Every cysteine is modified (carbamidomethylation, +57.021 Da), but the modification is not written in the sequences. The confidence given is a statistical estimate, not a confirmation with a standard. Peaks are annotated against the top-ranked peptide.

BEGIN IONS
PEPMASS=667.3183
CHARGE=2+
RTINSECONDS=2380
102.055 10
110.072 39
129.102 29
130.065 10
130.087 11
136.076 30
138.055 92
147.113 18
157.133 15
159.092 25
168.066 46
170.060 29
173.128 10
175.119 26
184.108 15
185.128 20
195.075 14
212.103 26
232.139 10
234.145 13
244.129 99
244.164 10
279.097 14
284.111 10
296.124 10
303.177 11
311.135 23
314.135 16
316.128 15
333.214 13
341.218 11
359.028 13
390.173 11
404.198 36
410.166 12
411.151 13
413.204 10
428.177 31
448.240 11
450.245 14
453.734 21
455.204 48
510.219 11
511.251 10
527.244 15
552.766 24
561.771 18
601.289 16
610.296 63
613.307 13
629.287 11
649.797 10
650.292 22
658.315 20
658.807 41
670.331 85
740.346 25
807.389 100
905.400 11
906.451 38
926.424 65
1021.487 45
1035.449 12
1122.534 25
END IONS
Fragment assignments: 110.072 is immonium H, 136.076 is immonium Y, 175.119 is y1, 184.108 is a2, 195.075 is b2-NH3, 212.103 is b2, 232.139 is y2, 296.124 is b3-NH3, 303.177 is y3, 314.135 is int PTD, 404.198 is y7^2, 410.166 is b4-H2O, 411.151 is b4-NH3, 413.204 is int PTDV, 428.177 is b4, 450.245 is y4, 453.734 is y8^2, 510.219 is b5-NH3, 511.251 is y9^2, 527.244 is b5, 552.766 is y10-H2O^2, 561.771 is y10^2, 601.289 is y11-H2O^2, 610.296 is y11^2, 613.307 is y5, 658.315 is precursor-H2O^2, 658.807 is precursor-NH3^2, 670.331 is y6, 807.389 is y7, 906.451 is y8, 1021.487 is y9, 1122.534 is y10
Best hit: NPTDVHGYFAGR
P(correct): 99%
Alternatives: none close
Mods: none
Precursor mass error: +0.7 ppm
Explained intensity: 53%
Backbone bonds with an ion: 11 of 11
Observed mass: 1332.622 Da

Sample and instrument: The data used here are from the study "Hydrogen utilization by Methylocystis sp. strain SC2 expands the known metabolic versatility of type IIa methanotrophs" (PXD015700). The analysed material came from Methylocystis hydrogenophila. Experimental condition: strain: SC2; material: cells. Proteolysis: trypsin. Measurements were performed with Q Exactive as the instrument.